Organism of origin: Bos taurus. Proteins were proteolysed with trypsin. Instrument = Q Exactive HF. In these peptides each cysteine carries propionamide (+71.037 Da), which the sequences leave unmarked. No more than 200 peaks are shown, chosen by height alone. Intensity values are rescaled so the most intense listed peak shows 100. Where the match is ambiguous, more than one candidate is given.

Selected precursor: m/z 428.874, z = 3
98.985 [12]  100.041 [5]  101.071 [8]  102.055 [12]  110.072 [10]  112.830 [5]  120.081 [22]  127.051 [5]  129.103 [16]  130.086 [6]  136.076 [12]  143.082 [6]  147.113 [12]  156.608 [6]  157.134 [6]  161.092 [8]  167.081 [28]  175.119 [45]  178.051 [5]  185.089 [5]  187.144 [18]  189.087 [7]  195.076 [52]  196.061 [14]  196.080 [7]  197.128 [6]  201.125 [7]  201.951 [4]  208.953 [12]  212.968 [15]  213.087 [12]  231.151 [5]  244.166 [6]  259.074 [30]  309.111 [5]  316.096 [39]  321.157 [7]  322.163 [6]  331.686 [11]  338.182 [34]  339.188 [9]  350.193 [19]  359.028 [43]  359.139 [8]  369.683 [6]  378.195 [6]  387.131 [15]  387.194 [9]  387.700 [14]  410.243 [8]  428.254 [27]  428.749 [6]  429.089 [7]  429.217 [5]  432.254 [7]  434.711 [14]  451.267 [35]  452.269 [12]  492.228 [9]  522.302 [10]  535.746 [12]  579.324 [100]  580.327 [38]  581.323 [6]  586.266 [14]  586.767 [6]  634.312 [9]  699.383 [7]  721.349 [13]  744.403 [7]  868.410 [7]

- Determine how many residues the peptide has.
  11 residues long.

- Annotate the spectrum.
  175.12 y1
432.25 y3
634.31 y5
721.35 y6
868.41 y7
434.71 y7 2+
492.23 y8 2+
535.75 y9 2+
586.27 y10 2+
197.13 b2-H2O
187.14 a2
102.06 E immonium
120.08 F immonium
586.77 y10 2+ iso1

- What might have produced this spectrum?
  ITSDFSSDKER 0.99

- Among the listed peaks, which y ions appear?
  y1, y3, y5, y6, y7, y8, y9 and y10.

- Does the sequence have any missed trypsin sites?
  The number of missed sites is 1: after K9.

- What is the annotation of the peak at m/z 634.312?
  The peak at m/z 634.312 comes from y5, that is, the last 5 residues (SDKER), charge 1+.